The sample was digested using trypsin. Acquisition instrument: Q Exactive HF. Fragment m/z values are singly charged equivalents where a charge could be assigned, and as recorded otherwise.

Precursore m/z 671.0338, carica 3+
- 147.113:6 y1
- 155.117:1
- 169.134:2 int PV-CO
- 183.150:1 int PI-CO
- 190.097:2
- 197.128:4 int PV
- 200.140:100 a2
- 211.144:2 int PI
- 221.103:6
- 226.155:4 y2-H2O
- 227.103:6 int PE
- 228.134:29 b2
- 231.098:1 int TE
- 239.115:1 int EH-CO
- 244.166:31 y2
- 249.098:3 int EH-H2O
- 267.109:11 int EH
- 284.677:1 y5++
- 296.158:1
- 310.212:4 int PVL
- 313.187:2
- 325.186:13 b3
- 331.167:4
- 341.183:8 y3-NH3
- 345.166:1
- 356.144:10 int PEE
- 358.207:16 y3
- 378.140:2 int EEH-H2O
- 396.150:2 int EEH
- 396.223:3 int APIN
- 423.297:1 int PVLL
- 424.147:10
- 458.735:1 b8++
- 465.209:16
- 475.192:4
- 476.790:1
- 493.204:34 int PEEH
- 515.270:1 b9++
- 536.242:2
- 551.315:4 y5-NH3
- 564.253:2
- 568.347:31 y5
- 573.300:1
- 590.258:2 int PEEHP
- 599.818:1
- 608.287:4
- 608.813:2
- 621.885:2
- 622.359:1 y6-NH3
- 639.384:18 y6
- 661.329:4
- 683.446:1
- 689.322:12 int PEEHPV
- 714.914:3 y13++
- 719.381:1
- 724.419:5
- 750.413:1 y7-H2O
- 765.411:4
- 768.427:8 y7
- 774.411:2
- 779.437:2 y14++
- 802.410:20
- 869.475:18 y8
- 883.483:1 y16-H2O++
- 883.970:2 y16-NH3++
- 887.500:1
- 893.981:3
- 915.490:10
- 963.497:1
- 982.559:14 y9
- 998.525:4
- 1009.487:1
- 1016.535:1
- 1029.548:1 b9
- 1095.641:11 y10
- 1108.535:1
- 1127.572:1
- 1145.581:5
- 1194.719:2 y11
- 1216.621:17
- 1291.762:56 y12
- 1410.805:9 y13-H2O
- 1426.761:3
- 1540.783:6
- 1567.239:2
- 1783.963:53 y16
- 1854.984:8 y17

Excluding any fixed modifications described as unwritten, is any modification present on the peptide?
Yes: carbamidomethylation on the N-terminus.

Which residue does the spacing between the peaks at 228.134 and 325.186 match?
Between the peaks lies a gap of 97.052, matching proline (P), for which the residue mass is 97.053.

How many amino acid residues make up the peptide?
18 residues in total.

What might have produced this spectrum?
[+57.0215]-VAPEEHPVLLTEAPINPK, probability 85%